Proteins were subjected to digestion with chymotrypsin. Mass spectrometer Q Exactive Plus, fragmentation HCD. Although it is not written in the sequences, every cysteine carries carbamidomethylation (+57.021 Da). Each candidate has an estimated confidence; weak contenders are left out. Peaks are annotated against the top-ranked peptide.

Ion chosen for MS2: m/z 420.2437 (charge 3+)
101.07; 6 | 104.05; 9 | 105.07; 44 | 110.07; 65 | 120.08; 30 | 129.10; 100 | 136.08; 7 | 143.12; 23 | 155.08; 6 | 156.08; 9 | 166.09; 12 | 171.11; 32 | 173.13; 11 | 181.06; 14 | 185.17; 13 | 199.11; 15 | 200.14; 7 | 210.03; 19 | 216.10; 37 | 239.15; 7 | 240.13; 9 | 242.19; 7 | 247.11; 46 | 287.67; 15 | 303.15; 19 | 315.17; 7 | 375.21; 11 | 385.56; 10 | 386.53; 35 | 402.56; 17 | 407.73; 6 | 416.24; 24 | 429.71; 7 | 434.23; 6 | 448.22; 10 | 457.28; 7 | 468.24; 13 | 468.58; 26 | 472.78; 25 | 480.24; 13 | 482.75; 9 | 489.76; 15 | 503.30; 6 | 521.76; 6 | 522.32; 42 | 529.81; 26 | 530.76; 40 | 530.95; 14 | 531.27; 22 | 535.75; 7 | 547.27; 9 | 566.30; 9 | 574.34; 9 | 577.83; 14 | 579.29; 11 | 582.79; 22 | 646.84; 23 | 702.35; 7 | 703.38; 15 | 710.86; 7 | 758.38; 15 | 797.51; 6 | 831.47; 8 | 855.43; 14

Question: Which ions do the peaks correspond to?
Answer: 247.11: y2 +PM; 375.21: y3 +K; 503.30: y4 +K; 574.34: y5 +A; 287.67: y5++; 703.38: y6 +E; 831.47: y7 +K; 416.24: y7++; 472.78: y8++ +L; 522.32: y9++ +V; 216.10: b2 +SQ; 315.17: b3 +V; 407.73: y7-NH3++; 577.83: y10-NH3++; 457.28: KEAK internal; 101.07: Imm-Q; 104.05: Imm-M

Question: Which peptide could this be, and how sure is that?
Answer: SQVLKEAKKPM
Confidence: 99%

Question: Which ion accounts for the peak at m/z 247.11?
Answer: The ion at m/z 247.11 is y2, corresponding to the last 2 residues (PM), charge 1+.

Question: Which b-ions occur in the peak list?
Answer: b2 and b3.